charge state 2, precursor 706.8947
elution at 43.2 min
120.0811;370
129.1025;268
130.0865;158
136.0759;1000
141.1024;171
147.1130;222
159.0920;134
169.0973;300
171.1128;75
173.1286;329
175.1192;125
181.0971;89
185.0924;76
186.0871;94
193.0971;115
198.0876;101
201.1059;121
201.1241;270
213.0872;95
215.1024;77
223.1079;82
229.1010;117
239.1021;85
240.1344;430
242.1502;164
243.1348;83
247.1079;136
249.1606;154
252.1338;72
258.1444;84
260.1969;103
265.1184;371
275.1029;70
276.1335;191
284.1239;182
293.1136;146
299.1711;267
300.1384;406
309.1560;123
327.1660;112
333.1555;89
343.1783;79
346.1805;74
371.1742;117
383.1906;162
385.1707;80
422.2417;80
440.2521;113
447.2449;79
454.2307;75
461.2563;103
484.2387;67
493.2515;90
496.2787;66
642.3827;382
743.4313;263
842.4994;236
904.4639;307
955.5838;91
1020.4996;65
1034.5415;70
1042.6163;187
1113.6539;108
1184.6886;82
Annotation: 147.1130 [y1 +K] | 260.1969 [y2 +I] | 642.3827 [y6] | 743.4313 [y7 +T] | 842.4994 [y8 +V] | 955.5838 [y9 +L] | 1042.6163 [y10 +S] | 1113.6539 [y11 +A] | 1184.6886 [y12 +A] | 229.1010 [b2 +MP] | 300.1384 [b3 +A] | 371.1742 [b4 +A] | 129.1025 [y1-H2O] | 130.0865 [y1-NH3] | 201.1059 [a2] | 343.1783 [a4] | 240.1344 [int. PAA] | 284.1239 [int. PAD] | 327.1660 [int. PAAS] | 383.1906 [int. PADV] | 385.1707 [int. TPAD] | 440.2521 [int. PAASL] | 496.2787 [int. PADVI]
Peptide: MPAASLVTPADVIK (prob. 99%)
Elemental formula: C63H109N15O19S
Calculated monoisotopic mass: 1411.7745 Da
Error: +0.3 ppm
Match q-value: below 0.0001
Species: Mus musculus
Peptide ends: one end was not made by the enzyme
Residues whose order the peaks leave open: M1-P2, P9-V12

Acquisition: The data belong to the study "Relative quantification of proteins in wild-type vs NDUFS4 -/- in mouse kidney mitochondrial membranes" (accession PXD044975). The sample derives from Mus musculus. Sample details: material: kidney mitochondrial membranes; genotype: wild type; health: healthy; time: age 4-5 weeks. Enzyme: trypsin. These are HCD spectra acquired on Q Exactive HF.